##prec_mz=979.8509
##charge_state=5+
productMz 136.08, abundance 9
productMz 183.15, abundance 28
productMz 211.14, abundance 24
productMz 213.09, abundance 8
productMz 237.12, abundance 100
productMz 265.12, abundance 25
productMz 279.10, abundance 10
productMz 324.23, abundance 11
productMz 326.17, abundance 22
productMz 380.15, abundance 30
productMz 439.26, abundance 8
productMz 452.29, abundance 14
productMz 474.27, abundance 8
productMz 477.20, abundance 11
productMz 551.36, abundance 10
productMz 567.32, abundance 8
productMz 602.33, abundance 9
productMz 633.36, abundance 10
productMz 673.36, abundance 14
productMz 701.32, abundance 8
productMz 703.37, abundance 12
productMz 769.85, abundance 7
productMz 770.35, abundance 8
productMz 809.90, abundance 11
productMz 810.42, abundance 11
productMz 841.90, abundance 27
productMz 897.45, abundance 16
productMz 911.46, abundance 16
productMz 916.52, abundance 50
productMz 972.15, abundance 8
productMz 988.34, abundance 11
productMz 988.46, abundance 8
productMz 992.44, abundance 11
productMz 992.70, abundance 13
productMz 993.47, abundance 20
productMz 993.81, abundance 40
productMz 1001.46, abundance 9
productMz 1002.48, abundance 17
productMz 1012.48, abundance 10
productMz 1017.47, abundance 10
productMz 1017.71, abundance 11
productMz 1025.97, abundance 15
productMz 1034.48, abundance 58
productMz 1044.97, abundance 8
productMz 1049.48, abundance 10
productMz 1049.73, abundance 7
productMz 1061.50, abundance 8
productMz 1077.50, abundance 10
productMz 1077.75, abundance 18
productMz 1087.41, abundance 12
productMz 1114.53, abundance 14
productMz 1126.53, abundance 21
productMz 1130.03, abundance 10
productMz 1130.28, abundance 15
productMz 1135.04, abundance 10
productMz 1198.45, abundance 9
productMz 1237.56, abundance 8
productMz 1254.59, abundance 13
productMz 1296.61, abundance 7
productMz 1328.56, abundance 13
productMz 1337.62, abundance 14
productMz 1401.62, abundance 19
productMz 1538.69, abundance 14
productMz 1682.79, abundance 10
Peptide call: no confident match
Observed mass: 4894.218 Da

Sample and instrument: The material is from Borreliella burgdorferi. Experimental condition: run type: fraction series; strain: B31-5A4; extract: total proteome, high pH reversed-phase fractionation; fraction: fraction 14.